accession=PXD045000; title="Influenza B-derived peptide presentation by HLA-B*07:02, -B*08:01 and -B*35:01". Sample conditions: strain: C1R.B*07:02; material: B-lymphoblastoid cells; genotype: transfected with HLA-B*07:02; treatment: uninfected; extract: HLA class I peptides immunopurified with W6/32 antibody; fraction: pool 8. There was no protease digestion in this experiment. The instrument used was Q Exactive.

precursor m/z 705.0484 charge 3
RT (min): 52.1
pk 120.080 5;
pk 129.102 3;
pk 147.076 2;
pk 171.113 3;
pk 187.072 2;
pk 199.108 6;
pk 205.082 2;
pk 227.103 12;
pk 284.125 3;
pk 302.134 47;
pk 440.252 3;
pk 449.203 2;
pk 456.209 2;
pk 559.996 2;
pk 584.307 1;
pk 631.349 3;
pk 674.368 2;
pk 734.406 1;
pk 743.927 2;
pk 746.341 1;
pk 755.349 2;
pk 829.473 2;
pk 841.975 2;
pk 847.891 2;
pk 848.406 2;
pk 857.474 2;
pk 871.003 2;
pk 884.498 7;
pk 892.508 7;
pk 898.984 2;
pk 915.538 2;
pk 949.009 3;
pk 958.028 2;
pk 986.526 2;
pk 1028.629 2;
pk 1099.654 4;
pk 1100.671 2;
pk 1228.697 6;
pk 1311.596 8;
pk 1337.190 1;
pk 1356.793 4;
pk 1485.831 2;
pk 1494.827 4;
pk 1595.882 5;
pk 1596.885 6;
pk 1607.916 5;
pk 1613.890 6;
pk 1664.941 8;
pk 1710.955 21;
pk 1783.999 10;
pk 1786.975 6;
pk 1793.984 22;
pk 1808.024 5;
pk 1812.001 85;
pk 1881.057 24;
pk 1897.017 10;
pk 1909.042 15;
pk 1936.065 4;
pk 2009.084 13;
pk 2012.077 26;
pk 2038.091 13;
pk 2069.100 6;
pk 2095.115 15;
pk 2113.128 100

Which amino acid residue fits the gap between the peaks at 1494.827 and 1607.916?
The gap equals 113.089 and corresponds to leucine or isoleucine (L/I), which has a residue mass of 113.084.

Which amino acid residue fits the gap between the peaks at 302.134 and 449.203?
Difference 147.069, in line with phenylalanine (F) (residue mass 147.068).

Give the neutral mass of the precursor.
2112.123 Da = 3 × (m/z − 1.00728).

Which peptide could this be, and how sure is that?
TPQEKEAIERLKALGFPEG
Probability correct: 99%
Other possibilities: -

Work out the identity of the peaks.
{"imm(F)": 120.08, "a(2)": 171.11, "y(2)-H2O": 187.07, "b(2)": 199.11, "y(2)": 205.08, "int PE": 227.10, "y(3)-H2O": 284.13, "y(3)": 302.13, "y(4)": 449.20, "b(4)": 456.21, "b(5)": 584.31, "y(15)++": 829.47, "y(17)-H2O++": 949.01, "y(17)++": 958.03, "b(13)": 1494.83, "b(14)": 1607.92, "b(15)": 1664.94, "a(16)": 1784.00, "y(16)": 1786.98, "b(16)-H2O": 1793.98, "b(16)": 1812.00, "a(17)": 1881.06, "y(17)-H2O": 1897.02, "b(17)": 1909.04, "y(18)": 2012.08, "b(18)": 2038.09, "precursor": 2113.13}

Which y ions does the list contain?
y2, y3, y4, y15, y16, y17 and y18.